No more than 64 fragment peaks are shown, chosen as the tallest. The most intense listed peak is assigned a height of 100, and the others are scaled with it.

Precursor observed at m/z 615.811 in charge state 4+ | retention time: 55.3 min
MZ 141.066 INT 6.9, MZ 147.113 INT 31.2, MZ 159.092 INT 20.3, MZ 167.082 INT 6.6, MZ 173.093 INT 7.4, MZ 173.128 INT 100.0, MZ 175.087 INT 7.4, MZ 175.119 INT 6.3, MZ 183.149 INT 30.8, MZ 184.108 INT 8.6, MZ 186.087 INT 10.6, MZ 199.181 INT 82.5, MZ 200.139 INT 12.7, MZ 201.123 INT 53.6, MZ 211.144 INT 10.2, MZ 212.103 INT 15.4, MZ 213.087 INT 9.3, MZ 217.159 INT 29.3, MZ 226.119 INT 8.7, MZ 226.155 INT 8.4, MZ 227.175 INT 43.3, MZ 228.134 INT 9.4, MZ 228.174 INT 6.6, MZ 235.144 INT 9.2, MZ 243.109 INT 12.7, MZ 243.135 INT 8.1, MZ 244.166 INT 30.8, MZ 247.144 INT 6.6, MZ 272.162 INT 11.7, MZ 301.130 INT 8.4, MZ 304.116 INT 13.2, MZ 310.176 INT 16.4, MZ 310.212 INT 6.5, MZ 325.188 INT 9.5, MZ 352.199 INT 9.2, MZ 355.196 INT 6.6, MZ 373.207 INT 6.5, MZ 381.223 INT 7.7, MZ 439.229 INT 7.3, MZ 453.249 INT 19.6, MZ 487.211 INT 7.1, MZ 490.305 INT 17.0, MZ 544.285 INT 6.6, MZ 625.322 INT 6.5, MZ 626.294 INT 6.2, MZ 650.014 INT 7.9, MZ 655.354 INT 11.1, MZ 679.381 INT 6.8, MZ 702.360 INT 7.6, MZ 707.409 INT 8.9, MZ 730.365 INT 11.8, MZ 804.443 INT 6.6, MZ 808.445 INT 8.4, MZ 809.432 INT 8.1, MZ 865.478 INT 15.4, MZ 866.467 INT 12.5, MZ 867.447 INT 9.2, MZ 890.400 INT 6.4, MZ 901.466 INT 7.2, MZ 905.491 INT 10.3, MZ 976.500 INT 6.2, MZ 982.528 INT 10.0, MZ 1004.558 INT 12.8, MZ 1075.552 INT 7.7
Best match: KVVYPDKPQLGMVDC(+57.02)WYHPK
Confidence: good, 90%
Competing matches: none found
Modifications: carbamidomethylation on C15
Chemical formula: C114H170N28O29S2
Monoisotopic mass: 2459.2130 Da
Explained intensity: 18%
Protein: Poly [ADP-ribose] polymerase 1 (PARP1, P18493)
Protein positions: 145-164
Taxon: Bos taurus
Identified fragments: y1 at 147.11 | y2 at 244.17 | immonium W at 159.09 | b4 at 490.31 | y5 at 730.37 | b2-NH3 at 211.14 | y2-H2O at 226.16 | y3 at 381.22 | y4 at 544.29 | b2 at 228.17 | b3-NH3 at 310.21 | y6 at 890.40

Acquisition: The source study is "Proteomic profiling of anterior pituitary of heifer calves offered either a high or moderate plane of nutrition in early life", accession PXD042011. The sample analysed here came from Bos taurus. Experimental condition: material: anterior pituitary; time: 21 weeks of age. Digestion was done with trypsin. The mass spectrometer used was Q Exactive HF, with HCD as the fragmentation method.